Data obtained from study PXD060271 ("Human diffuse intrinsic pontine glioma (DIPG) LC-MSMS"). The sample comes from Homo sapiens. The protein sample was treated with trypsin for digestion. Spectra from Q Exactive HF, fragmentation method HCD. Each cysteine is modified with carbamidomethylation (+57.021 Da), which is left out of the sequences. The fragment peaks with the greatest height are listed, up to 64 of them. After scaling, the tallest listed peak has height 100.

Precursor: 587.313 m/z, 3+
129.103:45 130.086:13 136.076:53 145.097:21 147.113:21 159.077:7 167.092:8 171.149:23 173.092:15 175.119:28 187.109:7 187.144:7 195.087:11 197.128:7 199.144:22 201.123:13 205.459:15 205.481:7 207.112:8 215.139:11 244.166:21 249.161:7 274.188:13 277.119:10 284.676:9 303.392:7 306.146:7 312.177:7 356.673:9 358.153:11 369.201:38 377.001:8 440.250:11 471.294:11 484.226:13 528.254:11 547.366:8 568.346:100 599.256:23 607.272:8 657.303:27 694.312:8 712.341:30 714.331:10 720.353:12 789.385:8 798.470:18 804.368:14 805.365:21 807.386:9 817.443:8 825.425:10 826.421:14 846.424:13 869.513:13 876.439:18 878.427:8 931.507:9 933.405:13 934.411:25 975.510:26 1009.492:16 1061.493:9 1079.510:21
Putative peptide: SKFDELSASNLPPNLK
Match confidence: firm
Mods: none | Elemental formula: C78H126N20O26 | Intensity explained: 26% | Cleavages seen: 8 of 15 | Protein: Large ribosomal subunit protein mL50 (MRPL50, Q8N5N7) | Protein's organism: Homo sapiens | Measured neutral mass: 1758.917 Da
What each peak is: 129.103 y1-H2O; 130.086 y1-NH3; 147.113 y1; 284.676 y5²⁺; 471.294 y4; 568.346 y5; 607.272 b5; 720.353 b6; 789.385 b7-H2O; 807.386 b7; 878.427 b8; 1061.493 b10-H2O; 1079.510 b10